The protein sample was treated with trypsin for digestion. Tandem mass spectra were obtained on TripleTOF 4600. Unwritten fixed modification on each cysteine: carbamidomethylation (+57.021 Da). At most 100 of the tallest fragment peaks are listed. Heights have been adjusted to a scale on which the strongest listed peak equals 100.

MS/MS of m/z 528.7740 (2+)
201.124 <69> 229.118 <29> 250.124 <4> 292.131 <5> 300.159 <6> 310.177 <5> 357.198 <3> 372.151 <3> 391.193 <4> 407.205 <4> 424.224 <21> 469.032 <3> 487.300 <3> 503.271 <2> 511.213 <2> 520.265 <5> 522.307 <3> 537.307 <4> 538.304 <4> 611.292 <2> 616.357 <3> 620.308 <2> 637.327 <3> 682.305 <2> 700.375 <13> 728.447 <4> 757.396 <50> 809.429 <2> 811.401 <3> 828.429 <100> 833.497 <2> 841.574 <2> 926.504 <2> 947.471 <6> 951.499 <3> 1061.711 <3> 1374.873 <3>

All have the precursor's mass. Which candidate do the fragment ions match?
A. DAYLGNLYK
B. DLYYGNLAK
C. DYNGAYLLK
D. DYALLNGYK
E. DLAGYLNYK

E = DLAGYLNYK.

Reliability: 0.99
Fragment assignments: 201.124 [a2+] | 229.118 [b2+] | 292.131 [internal-AGY] | 300.159 [b3+] | 310.177 [y2+] | 424.224 [y3+] | 520.265 [precursor-NH3++] | 537.307 [y4+] | 700.375 [y5+] | 757.396 [y6+] | 811.401 [y7-NH3+] | 828.429 [y7+]